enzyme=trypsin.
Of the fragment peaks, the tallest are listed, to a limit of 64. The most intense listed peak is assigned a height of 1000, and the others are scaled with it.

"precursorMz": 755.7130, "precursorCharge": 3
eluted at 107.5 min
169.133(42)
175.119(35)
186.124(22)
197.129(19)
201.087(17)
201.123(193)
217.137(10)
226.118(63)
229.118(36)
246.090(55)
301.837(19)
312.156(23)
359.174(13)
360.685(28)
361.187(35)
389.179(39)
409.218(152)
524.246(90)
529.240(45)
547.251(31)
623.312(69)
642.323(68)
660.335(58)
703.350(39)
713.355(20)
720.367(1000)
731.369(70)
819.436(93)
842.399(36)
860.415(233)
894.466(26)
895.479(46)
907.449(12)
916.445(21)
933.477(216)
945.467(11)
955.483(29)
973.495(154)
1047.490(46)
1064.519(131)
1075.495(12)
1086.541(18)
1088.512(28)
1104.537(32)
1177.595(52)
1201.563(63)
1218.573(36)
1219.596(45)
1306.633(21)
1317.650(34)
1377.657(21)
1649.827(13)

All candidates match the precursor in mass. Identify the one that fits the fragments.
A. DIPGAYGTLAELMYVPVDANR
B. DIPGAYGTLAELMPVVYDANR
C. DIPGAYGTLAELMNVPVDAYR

Option C. b and y ions matched to peaks: 8 for A, 8 for B and 15 for C.

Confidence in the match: 99%
Annotation: int VP-CO at 169.133, y(1) at 175.119, int VP at 197.129, int AE at 201.087, a(2) at 201.123, int PGA at 226.118, b(2) at 229.118, int MN at 246.090, y(5)^2 at 312.156, int LMN at 359.174, y(6)^2 at 360.685, int PGAY at 389.179, y(3) at 409.218, y(4) at 524.246, int PGAYGT at 547.251, y(5) at 623.312, y(6)-NH3 at 703.350, y(6) at 720.367, y(7) at 819.436, y(8)-NH3 at 916.445, y(8) at 933.477, y(9)-NH3 at 1047.490, y(9) at 1064.519, b(11) at 1088.512, y(10) at 1177.595, y(11) at 1306.633, y(12) at 1377.657